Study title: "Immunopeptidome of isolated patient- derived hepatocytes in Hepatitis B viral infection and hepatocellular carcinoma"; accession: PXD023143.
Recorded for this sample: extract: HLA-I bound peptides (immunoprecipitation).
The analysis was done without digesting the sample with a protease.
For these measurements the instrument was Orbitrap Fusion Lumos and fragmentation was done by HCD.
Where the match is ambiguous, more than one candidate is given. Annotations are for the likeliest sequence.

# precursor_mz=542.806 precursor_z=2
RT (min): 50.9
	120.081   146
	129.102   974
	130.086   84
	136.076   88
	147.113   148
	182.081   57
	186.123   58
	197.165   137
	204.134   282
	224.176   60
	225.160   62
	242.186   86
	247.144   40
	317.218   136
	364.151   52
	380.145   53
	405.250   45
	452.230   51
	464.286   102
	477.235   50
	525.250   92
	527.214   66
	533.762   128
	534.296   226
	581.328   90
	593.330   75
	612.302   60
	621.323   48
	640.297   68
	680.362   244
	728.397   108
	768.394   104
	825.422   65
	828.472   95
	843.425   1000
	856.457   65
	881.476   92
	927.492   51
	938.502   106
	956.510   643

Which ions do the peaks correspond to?
120.081  imm(F)
129.102  y1-18
130.086  y1-17
136.076  imm(Y)
147.113  y1
186.123  y2-18
204.134  y2
224.176  b2-18
225.160  b2-17
242.186  b2
317.218  y3
364.151  int. SEF
380.145  int. YSE
405.250  b3
464.286  y4
477.235  int. SEFL
527.214  int. YSEF
534.296  parent-17^2
593.330  y5
621.323  b5
680.362  y6
768.394  b6
825.422  y7-18
843.425  y7
881.476  b7
938.502  b8
956.510  y8

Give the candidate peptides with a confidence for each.
KLYSEFLGK (0.99)

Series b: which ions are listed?
b2, b3, b5, b6, b7 and b8.

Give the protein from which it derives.
Glutathione S-transferase Mu 5 (GSTM5, P46439), residues 136 to 144; the same sequence is also encoded elsewhere (other genes: 1).

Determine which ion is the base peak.
The ion y7 accounts for m/z 843.425: the last 7 residues (YSEFLGK), charge 1+.

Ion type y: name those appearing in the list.
y1, y2, y3, y4, y5, y6, y7 and y8.